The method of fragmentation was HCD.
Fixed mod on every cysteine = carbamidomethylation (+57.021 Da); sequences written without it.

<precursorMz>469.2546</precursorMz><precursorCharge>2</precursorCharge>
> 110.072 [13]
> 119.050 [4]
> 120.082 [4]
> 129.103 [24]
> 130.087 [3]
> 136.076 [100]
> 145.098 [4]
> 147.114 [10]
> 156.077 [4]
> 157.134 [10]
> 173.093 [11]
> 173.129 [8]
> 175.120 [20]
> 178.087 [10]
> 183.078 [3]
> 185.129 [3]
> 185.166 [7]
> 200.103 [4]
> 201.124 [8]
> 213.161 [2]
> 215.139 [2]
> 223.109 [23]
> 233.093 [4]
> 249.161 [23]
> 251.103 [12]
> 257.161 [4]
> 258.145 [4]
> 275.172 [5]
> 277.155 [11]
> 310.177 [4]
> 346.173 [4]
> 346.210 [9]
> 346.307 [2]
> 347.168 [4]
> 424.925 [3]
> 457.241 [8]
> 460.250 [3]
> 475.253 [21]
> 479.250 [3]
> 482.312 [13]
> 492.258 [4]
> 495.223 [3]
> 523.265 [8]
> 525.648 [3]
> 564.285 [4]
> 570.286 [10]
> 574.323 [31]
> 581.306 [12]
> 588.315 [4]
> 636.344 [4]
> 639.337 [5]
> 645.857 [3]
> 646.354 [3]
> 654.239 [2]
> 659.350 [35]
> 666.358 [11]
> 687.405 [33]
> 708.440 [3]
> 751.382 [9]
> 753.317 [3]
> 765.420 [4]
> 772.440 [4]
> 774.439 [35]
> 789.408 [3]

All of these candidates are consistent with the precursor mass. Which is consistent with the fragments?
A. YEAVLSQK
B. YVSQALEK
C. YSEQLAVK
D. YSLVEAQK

YSLVEAQK, candidate D. Matching b and y ions: 3 for A, 2 for B, 4 for C and 8 for D.

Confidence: 0.99
Peak labels: 147.114 y1 +K, 275.172 y2 +Q, 346.210 y3 +A, 475.253 y4 +E, 574.323 y5 +V, 687.405 y6 +L, 774.439 y7 +S, 251.103 b2 +YS, 129.103 y1-H2O, 130.087 y1-NH3, 257.161 y2-H2O, 258.145 y2-NH3, 457.241 y4-H2O, 233.093 b2-H2O, 346.173 b3-H2O, 223.109 a2, 460.250 parent-H2O^2+, 173.129 int(SL-CO), 185.166 int(LV-CO), 200.103 int(AQ), 201.124 int(SL), 213.161 int(LV), 136.076 immonium Y